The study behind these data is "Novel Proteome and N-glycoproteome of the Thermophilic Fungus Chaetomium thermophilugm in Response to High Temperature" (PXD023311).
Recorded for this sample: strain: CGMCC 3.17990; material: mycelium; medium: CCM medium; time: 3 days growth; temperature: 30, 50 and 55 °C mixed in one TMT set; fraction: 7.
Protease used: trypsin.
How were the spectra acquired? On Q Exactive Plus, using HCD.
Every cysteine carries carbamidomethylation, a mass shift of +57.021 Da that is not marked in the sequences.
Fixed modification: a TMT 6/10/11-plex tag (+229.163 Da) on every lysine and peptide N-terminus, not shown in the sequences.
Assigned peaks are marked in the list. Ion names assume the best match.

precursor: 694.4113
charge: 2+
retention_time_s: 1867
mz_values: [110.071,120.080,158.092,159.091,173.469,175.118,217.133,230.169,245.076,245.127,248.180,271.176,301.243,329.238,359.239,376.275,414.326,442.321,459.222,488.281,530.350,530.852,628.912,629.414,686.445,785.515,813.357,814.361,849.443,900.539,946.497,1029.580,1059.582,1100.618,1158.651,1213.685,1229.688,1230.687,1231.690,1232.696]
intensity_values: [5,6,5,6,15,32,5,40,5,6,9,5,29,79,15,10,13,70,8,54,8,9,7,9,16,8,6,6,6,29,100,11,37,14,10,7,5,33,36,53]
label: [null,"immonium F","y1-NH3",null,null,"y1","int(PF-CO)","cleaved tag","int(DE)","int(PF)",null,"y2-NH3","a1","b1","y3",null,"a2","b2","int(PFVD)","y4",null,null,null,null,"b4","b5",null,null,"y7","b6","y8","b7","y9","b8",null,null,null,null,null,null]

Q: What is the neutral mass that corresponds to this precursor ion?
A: In daltons, 1386.808, from (m/z − 1.00728) × 2.

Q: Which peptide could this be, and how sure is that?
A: VIPFVDEAIR - firm, 99%

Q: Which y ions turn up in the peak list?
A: y1, y3, y4, y7, y8 and y9.